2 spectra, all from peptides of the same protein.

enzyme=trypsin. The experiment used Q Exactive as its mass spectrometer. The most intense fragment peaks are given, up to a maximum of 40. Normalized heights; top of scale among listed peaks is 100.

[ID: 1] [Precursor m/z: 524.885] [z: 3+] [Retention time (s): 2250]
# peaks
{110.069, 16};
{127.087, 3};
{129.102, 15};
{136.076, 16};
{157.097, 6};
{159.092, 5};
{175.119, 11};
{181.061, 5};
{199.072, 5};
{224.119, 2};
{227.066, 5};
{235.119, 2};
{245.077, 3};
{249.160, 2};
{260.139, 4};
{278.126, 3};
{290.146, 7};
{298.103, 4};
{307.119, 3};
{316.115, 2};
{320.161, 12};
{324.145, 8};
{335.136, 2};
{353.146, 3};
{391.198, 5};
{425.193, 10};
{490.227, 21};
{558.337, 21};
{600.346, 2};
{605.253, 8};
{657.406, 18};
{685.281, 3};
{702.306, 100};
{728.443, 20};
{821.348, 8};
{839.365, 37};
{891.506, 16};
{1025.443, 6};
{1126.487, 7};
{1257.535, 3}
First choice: EDAMTWHPDAEDR
Posterior probability: 99%
Annotated peaks: imm. H at 110.069, imm. W at 159.092, y1 at 175.119, b2-H2O at 227.066, internal HP at 235.119, b2 at 245.077, y2 at 290.146, b3-H2O at 298.103, b3 at 316.115, internal WH at 324.145, internal TWH at 425.193, y4 at 490.227, y5 at 605.253, y6-NH3 at 685.281, y6 at 702.306, y7-H2O at 821.348, y7 at 839.365, y8 at 1025.443, y9 at 1126.487, y10 at 1257.535

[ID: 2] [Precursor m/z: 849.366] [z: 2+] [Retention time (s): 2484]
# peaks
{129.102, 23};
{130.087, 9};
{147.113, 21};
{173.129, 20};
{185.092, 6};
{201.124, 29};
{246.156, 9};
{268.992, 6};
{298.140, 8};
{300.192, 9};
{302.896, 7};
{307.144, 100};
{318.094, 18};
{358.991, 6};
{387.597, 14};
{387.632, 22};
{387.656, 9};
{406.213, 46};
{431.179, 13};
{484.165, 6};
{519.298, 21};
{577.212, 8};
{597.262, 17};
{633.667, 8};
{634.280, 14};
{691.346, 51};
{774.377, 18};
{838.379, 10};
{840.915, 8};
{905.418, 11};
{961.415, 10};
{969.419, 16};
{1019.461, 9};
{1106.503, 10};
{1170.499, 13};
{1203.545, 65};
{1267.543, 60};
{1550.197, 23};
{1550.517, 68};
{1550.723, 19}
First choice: ISDDPSNMM[Oxidation]GDIVC[Carbamidomethyl]K
Posterior probability: 95%
Annotated peaks: y1-H2O at 129.102, y1-NH3 at 130.087, y1 at 147.113, a2 at 173.129, internal PS at 185.092, b2 at 201.124, b3-H2O at 298.140, y2 at 307.144, internal SDD at 318.094, y3 at 406.213, b4 at 431.179, y4 at 519.298, internal PSNMM[Oxidation] at 577.212, y11²⁺ at 634.280, y6 at 691.346, y7 at 838.379, y8-CH4SO at 905.418, y8 at 969.419, y9-CH4SO at 1019.461, y10-CH4SO at 1106.503, y10 at 1170.499, y11-CH4SO at 1203.545, y11 at 1267.543

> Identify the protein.
1-acyl-sn-glycerol-3-phosphate acyltransferase (FUT82_00990, A0A0B7GYV1, Treponema phagedenis).

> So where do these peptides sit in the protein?
ISDDPSNMMGDIVCK (225-239), EDAMTWHPDAEDR (257-269).

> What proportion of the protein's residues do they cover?
Coverage = 28/294 residues = 10%.